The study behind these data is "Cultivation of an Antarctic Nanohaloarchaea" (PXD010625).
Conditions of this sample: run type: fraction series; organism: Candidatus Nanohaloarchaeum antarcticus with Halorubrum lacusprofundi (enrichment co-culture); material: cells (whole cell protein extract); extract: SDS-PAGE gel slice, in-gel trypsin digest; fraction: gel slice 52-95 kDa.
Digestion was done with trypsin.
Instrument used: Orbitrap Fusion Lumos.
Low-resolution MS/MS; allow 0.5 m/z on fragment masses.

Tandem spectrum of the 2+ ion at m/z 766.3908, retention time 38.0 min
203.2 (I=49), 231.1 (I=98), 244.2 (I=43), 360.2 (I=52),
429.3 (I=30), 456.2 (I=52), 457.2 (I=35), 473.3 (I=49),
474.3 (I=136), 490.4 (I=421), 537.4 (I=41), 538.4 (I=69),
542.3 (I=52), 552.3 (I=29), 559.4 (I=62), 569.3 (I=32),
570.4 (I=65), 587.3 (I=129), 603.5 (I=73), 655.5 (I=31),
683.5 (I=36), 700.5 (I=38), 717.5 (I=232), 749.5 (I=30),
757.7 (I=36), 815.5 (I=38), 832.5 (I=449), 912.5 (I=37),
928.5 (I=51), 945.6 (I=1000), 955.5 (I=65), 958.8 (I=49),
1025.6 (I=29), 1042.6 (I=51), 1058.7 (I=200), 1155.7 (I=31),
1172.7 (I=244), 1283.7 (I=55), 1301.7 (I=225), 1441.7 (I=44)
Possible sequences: {"TEENILDNIPFAR": "firm"}
Molecular formula: C67H106N18O23
Theoretical neutral mass: 1530.7678 Da
Mass error: -0.5 ppm
Precursor neutral mass: 1530.767 Da
Residues whose order the peaks leave open: T1-E2, P10-R13
Fragment matches:
203.2 → a2
231.1 → b2
360.2 → b3
456.2 → b4-H2O
474.3 → b4
490.4 → y4
559.4 → a5
569.3 → b5-H2O
570.4 → b5-NH3
587.3 → b5
603.5 → y5
683.5 → b6-NH3
717.5 → y6
757.7 → parent-H2O++
832.5 → y7
912.5 → b8-NH3
928.5 → y8-NH3
945.6 → y8
1025.6 → b9-NH3
1042.6 → b9
1058.7 → y9
1155.7 → y10-NH3
1172.7 → y10
1283.7 → y11-H2O
1301.7 → y11